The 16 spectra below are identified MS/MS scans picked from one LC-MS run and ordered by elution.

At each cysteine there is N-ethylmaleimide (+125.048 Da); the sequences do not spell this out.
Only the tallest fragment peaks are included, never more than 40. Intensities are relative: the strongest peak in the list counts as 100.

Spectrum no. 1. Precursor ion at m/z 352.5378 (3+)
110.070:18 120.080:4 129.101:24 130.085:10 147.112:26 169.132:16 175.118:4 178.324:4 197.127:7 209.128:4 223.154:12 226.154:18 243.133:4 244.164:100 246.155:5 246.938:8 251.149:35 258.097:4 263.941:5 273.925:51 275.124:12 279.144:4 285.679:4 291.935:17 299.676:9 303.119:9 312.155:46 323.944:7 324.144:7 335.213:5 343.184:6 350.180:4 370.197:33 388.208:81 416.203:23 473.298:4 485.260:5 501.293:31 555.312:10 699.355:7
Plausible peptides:
1) IHHIPVDPK, 99%
Molecular formula: C49H78N14O12
Precursor neutral mass: 1054.592 Da
Order not shown by the fragments: I1-H2, V6-D7
Annotated peaks: y1 at 147.112, y2 at 244.164, y5 at 555.312, b2 at 251.149, b3 at 388.208, b4 at 501.293, b5++ at 299.676, y1-H2O at 129.101, y1-NH3 at 130.085, y2-H2O at 226.154, b3-H2O at 370.197, a2 at 223.154, a4 at 473.298, int. PV-CO at 169.132, int. PV at 197.127, int. HH at 275.124, int. PVD at 312.155, int. HHIP at 485.260, Imm-H at 110.070

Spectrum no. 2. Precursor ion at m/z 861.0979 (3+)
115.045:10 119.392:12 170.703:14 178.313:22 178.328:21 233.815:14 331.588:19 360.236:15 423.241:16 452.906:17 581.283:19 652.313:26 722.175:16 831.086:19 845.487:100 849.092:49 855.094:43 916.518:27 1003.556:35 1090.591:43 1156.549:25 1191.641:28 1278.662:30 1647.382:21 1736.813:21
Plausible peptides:
1) LRPSSSSSSQSGAASTSSAPSTLSGRK, 90%
Molecular formula: C102H177N35O43
Precursor neutral mass: 2580.272 Da
Order not shown by the fragments: L1-R2, P3-G12, P20-S24, G25-K27
Annotated peaks: y3 at 360.236, y8 at 845.487, y8++ at 423.241, y9 at 916.518, y10 at 1003.556, y11 at 1090.591, y12 at 1191.641, y13 at 1278.662, y25++ at 1156.549, b12++ at 581.283, b14++ at 652.313, b19 at 1736.813, parent-H2O+++ at 855.094

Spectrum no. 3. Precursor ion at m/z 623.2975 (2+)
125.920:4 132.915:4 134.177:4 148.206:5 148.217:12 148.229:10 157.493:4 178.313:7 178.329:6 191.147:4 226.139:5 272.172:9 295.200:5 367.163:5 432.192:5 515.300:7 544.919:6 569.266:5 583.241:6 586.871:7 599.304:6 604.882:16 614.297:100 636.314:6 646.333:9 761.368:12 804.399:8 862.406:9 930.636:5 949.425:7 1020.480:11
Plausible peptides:
1) QPASTDMAATPR, 99%
Molecular formula: C50H84N16O19S
Precursor neutral mass: 1244.580 Da
Order not shown by the fragments: Q1-P2, A8-T10, P11-R12
Annotated peaks: y2 at 272.172, y5 at 515.300, y6 at 646.333, y7 at 761.368, y8 at 862.406, y9 at 949.425, y10 at 1020.480, b4-NH3 at 367.163, b6-NH3 at 583.241, parent-H2O++ at 614.297

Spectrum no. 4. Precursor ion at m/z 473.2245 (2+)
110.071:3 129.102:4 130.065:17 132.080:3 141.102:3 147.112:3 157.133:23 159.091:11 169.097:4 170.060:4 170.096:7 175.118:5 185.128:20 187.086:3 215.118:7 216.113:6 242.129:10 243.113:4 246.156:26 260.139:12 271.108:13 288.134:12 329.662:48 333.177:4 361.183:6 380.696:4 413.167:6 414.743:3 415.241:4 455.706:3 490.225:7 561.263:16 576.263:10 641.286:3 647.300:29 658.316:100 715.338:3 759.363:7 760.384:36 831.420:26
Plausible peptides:
1) WTPAEDAR, 99%
Molecular formula: C41H60N12O14
Precursor neutral mass: 944.434 Da
Order not shown by the fragments: none
Annotated peaks: y1 at 175.118, y2 at 246.156, y3 at 361.183, y4 at 490.225, y5 at 561.263, y6 at 658.316, y6++ at 329.662, y7 at 759.363, b2 at 288.134, y6-NH3 at 641.286, a2 at 260.139, int. PA-CO at 141.102, int. PA at 169.097, int. PAED at 413.167, Imm-W at 159.091

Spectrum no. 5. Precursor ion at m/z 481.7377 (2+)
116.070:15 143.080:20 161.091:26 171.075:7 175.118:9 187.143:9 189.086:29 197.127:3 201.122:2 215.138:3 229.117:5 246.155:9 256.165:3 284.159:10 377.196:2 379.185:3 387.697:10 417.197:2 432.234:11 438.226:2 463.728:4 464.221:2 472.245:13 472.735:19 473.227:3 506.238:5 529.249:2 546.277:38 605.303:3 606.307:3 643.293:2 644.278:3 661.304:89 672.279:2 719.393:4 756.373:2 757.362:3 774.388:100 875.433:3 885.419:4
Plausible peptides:
1) STLDNWAR, 99%
Molecular formula: C41H63N13O14
Precursor neutral mass: 961.461 Da
Order not shown by the fragments: none
Annotated peaks: y1 at 175.118, y2 at 246.155, y3 at 432.234, y4 at 546.277, y5 at 661.304, y6 at 774.388, y6++ at 387.697, y7 at 875.433, y7++ at 438.226, b2 at 189.086, b4 at 417.197, y4-NH3 at 529.249, y5-H2O at 643.293, y5-NH3 at 644.278, y6-H2O at 756.373, y6-NH3 at 757.362, y6-NH3++ at 379.185, b2-H2O at 171.075, b3-H2O at 284.159, a2 at 161.091, parent-H2O++ at 472.735, parent-NH3++ at 473.227, int. TL-CO at 187.143, int. TL-H2O at 197.127, int. LD-CO at 201.122, int. TL at 215.138, int. LD at 229.117

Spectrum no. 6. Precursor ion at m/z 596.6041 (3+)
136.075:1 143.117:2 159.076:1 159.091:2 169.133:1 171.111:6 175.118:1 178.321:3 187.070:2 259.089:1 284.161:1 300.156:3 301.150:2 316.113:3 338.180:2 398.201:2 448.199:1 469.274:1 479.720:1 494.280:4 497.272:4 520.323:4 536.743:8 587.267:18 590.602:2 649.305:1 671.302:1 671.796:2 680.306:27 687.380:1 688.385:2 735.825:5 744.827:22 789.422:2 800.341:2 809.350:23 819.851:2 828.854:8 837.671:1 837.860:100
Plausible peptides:
1) IGEEWTNYEGDRYR, 99%
Molecular formula: C78H110N22O27
Precursor neutral mass: 1786.790 Da
Order not shown by the fragments: Y8-D11
Annotated peaks: y1 at 175.118, y2 at 338.180, y3 at 494.280, y7++ at 479.720, y8++ at 536.743, y9++ at 587.267, y10++ at 680.306, y11++ at 744.827, y12++ at 809.350, y13++ at 837.860, b2 at 171.111, b3 at 300.156, y5-NH3 at 649.305, y10-H2O++ at 671.302, y10-NH3++ at 671.796, y11-H2O++ at 735.825, y12-H2O++ at 800.341, y13-H2O++ at 828.854, a2 at 143.117, parent-H2O+++ at 590.602, int. GE-CO at 159.076, int. GE at 187.070, int. GEE at 316.113, Imm-Y at 136.075, Imm-W at 159.091

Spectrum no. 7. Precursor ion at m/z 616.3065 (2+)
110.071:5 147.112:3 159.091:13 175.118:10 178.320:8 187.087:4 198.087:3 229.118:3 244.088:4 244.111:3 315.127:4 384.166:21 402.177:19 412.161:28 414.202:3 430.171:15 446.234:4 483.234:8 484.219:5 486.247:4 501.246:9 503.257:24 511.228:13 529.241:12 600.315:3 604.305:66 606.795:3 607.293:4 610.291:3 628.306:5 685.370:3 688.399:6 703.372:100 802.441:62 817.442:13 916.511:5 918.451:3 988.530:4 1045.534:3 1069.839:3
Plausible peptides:
1) EGGWVVTGGVDR, 99%
Molecular formula: C53H82N16O18
Precursor neutral mass: 1230.598 Da
Order not shown by the fragments: E1-G2, G9-D11
Annotated peaks: y1 at 175.118, y4 at 446.234, y5 at 503.257, y6 at 604.305, y7 at 703.372, y8 at 802.441, y9 at 988.530, y10 at 1045.534, b3 at 244.088, b4 at 430.171, b5 at 529.241, b6 at 628.306, y7-H2O at 685.370, y9-NH3++ at 486.247, b4-H2O at 412.161, b5-H2O at 511.228, b6-H2O at 610.291, a4 at 402.177, a5 at 501.246, a6 at 600.315, parent-H2O++ at 607.293, Imm-W at 159.091

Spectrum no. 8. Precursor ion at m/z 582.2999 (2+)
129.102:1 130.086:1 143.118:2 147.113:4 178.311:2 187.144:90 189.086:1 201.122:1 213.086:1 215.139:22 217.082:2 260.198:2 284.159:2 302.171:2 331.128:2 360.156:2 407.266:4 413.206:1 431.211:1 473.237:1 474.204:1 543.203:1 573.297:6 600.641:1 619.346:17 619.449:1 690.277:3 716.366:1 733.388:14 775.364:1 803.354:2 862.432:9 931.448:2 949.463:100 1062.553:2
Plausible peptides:
1) TLSENPDFLK, 99%
Molecular formula: C52H82N12O18
Precursor neutral mass: 1162.585 Da
Order not shown by the fragments: P6-D7
Annotated peaks: y1 at 147.113, y2 at 260.198, y3 at 407.266, y5 at 619.346, y6 at 733.388, y7 at 862.432, y8 at 949.463, y9 at 1062.553, b2 at 215.139, b3 at 302.171, b4 at 431.211, y1-H2O at 129.102, y1-NH3 at 130.086, y6-NH3 at 716.366, y8-H2O at 931.448, b3-H2O at 284.159, b4-H2O at 413.206, a2 at 187.144, parent-H2O++ at 573.297, int. SE-CO at 189.086, int. LS at 201.122, int. PD at 213.086, int. SE at 217.082, int. SEN at 331.128, int. PDF at 360.156, int. PDFL at 473.237

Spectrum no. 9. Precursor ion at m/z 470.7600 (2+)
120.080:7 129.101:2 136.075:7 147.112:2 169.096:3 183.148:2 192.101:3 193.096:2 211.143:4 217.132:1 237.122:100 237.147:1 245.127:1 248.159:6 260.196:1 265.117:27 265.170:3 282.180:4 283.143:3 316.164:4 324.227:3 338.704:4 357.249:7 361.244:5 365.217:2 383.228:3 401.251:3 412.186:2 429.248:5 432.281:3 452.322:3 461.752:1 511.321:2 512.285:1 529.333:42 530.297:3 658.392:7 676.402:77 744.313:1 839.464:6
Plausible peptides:
1) TYFPALTK, 99%
Molecular formula: C46H69N9O12
Precursor neutral mass: 939.505 Da
Order not shown by the fragments: none
Annotated peaks: y1 at 147.112, y2 at 248.159, y3 at 361.244, y4 at 432.281, y5 at 529.333, y5++ at 265.170, y6 at 676.402, y6++ at 338.704, y7 at 839.464, b2 at 265.117, b3 at 412.186, y1-H2O at 129.101, y5-H2O at 511.321, y6-H2O at 658.392, a2 at 237.122, parent-H2O++ at 461.752, int. PA at 169.096, int. FP-CO at 217.132, int. FP at 245.127, int. PAL at 282.180, int. FPA at 316.164, int. PALT at 383.228, int. FPAL at 429.248, Imm-F at 120.080, Imm-Y at 136.075

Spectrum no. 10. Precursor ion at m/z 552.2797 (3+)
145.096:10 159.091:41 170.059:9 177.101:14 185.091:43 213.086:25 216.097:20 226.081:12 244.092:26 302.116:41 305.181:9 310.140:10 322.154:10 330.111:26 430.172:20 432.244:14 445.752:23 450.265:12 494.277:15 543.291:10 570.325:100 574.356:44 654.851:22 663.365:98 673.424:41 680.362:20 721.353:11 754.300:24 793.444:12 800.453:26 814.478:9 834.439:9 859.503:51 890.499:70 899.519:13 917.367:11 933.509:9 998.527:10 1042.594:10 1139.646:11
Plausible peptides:
1) TCWPDLAERPLTK, 90%
Molecular formula: C74H115N19O22S
Precursor neutral mass: 1653.817 Da
Order not shown by the fragments: T1-C2, D5-L6, A7-K13
Annotated peaks: y7 at 814.478, y9 at 1042.594, y10 at 1139.646, y10++ at 570.325, y11++ at 663.365, b2 at 330.111, y11-NH3++ at 654.851, a2 at 302.116, Imm-W at 159.091

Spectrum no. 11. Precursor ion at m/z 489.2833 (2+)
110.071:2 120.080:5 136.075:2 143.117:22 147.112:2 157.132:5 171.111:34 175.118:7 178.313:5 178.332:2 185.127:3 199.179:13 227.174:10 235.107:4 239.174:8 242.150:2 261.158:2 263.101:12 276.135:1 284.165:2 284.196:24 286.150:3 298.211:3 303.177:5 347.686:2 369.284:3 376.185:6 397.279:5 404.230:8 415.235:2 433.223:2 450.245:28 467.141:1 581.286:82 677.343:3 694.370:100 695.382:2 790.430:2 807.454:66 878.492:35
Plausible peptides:
1) VAILMFQR, 99%
Molecular formula: C45H76N12O10S
Precursor neutral mass: 976.552 Da
Order not shown by the fragments: none
Annotated peaks: y1 at 175.118, y2 at 303.177, y3 at 450.245, y4 at 581.286, y5 at 694.370, y5++ at 347.686, y6 at 807.454, y6++ at 404.230, y7 at 878.492, b2 at 171.111, b3 at 284.196, b4 at 397.279, y2-NH3 at 286.150, y3-NH3 at 433.223, y5-NH3 at 677.343, y6-NH3 at 790.430, a2 at 143.117, a4 at 369.284, int. AI-CO at 157.132, int. AI at 185.127, int. IL-CO at 199.179, int. IL at 227.174, int. FQ at 276.135, int. AIL at 298.211, Imm-F at 120.080

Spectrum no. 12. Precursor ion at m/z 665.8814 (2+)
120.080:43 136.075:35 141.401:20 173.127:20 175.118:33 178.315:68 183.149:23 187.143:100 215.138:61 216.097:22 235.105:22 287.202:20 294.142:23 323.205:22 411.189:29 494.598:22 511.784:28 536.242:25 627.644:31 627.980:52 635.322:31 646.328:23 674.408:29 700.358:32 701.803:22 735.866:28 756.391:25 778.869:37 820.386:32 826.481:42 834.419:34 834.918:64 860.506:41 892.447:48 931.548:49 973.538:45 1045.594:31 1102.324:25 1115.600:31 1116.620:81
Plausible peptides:
1) TLANASVLSDIVK, 90%
Molecular formula: C58H103N15O20
Precursor neutral mass: 1329.748 Da
Order not shown by the fragments: T1-L2, S6-V7, L8-K13
Annotated peaks: y6 at 674.408, y8 at 860.506, y9 at 931.548, y10 at 1045.594, y11 at 1116.620, b2 at 215.138, a2 at 187.143

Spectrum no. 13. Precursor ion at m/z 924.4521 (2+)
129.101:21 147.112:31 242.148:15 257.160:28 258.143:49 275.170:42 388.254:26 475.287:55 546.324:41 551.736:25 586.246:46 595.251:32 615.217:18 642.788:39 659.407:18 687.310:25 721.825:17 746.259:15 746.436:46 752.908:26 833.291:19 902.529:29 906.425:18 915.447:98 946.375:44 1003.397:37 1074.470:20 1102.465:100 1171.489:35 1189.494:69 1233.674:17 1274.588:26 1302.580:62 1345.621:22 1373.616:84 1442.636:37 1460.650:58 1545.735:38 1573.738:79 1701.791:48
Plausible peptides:
1) CDRDMSLGVSLASLQK, 99%
Molecular formula: C76H130N22O27S2
Precursor neutral mass: 1846.890 Da
Order not shown by the fragments: C1-D2, R3-D4
Annotated peaks: y1 at 147.112, y2 at 275.170, y3 at 388.254, y4 at 475.287, y5 at 546.324, y6 at 659.407, y7 at 746.436, y9 at 902.529, y12 at 1233.674, y14++ at 752.908, b4 at 615.217, b5 at 746.259, b6 at 833.291, b7 at 946.375, b8 at 1003.397, b9 at 1102.465, b9++ at 551.736, b10 at 1189.494, b10++ at 595.251, b11 at 1302.580, b12 at 1373.616, b12++ at 687.310, b13 at 1460.650, b14 at 1573.738, b15 at 1701.791, y1-H2O at 129.101, y2-H2O at 257.160, y2-NH3 at 258.143, b10-H2O at 1171.489, b10-H2O++ at 586.246, b11-H2O++ at 642.788, b13-H2O at 1442.636, b13-H2O++ at 721.825, a9 at 1074.470, a11 at 1274.588, a12 at 1345.621, a14 at 1545.735, parent-H2O++ at 915.447, int. LQ at 242.148

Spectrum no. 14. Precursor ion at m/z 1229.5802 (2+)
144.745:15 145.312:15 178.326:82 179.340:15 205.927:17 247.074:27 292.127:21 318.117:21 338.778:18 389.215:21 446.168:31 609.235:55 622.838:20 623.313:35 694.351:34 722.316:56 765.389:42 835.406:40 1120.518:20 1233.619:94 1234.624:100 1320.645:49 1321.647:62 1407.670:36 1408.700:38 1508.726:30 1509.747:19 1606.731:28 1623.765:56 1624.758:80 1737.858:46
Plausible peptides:
1) DMAQYLIDTSSPNGTVAASFNGAK, 99%
Molecular formula: C105H164N28O38S
Precursor neutral mass: 2457.146 Da
Order not shown by the fragments: D1-M2, P12-V16, S19-F20, N21-K24
Annotated peaks: y4 at 389.215, y6 at 623.313, y7 at 694.351, y8 at 765.389, y13 at 1233.619, y14 at 1320.645, y15 at 1407.670, y16 at 1508.726, y17 at 1623.765, b2 at 247.074, b3 at 318.117, b4 at 446.168, b5 at 609.235, b6 at 722.316, b7 at 835.406, y17-NH3 at 1606.731, int. QY at 292.127, y13 iso1 at 1234.624, y14 iso1 at 1321.647, y17 iso1 at 1624.758

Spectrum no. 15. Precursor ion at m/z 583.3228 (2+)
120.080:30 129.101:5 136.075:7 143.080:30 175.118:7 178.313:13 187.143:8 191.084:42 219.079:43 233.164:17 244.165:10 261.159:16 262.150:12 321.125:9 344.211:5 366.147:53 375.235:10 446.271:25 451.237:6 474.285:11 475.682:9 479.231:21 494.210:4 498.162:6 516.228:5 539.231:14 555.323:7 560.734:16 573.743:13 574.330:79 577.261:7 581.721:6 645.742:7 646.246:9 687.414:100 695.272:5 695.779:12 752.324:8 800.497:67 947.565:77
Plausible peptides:
1) SMFLIQAISR, 99%
Molecular formula: C52H88N14O14S
Precursor neutral mass: 1164.631 Da
Order not shown by the fragments: S1-M2
Annotated peaks: y1 at 175.118, y2 at 262.150, y3 at 375.235, y4 at 446.271, y5 at 574.330, y6 at 687.414, y6++ at 344.211, y7 at 800.497, y8 at 947.565, y8++ at 474.285, b2 at 219.079, b3 at 366.147, b4 at 479.231, a2 at 191.084, a4 at 451.237, int. FL-CO at 233.164, int. FL at 261.159, Imm-F at 120.080

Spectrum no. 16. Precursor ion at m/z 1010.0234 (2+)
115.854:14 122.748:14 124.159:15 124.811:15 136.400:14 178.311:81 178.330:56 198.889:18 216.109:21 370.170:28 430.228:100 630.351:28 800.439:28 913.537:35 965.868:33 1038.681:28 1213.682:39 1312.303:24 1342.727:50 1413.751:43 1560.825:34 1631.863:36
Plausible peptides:
1) SSAAAAFAEAQTLGLSLPDAK, 90%
Molecular formula: C88H143N23O31
Precursor neutral mass: 2018.032 Da
Order not shown by the fragments: S1-A5, A10-T12, G14-L15, S16-L17, P18-K21
Annotated peaks: y4 at 430.228, y6 at 630.351, y8 at 800.439, y9 at 913.537, y12 at 1213.682, y13 at 1342.727, y14 at 1413.751, y15 at 1560.825, y16 at 1631.863, b5-H2O at 370.170

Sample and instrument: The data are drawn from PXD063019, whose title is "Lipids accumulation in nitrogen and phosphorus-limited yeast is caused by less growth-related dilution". Species listed for the study: Yarrowia lipolytica and Rhodotorula toruloides. Sample conditions: strain: IFO0880; material: cells; method: label-free data-dependent acquisition, Orbitrap Fusion Lumos. Protein cleavage by trypsin. Fragmentation was carried out by HCD.